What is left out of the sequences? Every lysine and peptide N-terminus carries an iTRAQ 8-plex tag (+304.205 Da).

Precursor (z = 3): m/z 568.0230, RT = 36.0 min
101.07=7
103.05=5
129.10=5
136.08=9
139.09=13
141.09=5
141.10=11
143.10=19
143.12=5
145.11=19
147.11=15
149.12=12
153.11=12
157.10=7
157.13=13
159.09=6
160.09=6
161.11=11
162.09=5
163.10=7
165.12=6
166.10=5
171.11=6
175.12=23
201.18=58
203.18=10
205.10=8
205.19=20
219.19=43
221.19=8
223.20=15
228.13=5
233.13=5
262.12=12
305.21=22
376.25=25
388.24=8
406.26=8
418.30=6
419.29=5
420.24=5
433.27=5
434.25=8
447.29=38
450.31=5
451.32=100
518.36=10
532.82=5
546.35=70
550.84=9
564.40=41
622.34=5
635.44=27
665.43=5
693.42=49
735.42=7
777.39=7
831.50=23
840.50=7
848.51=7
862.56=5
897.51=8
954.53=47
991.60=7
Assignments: y1 451.32; y2 564.40; y3 635.44; y6 862.56; b1 376.25; b2 447.29; b3 546.35; b4 693.42; b5 840.50; b6 897.51; b7 954.53; a2 419.29; a3 518.36; int. AV-CO 143.12; int. AV 171.11; int. FG 205.10; int. GGL 228.13; int. FGG 262.12; tag ion 305.21
ID: AAVFFGGLAIK (0.99)
PTMs: only the fixed ones; Calculated monoisotopic mass: 1701.0439 Da; Mass error: +1.9 ppm; Bond coverage: 10 of 10; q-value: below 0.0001; Species: Acanthochromis polyacanthus; Neutral mass: 1701.047 Da; Order not fixed by the main ion series: none

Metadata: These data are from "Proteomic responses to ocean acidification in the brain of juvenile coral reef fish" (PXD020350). The sample was prepared from Acanthochromis polyacanthus. The sample: material: whole brain; time: juvenile, 5 weeks old; extract: protein, tryptic peptides, SCX fractionated; mixed channels: control and elevated CO2 (short-term, long-term, inter-generational) for sensitive and tolerant parental phenotypes. Proteins were proteolysed with trypsin. Mass spectrometer used: Q Exactive HF.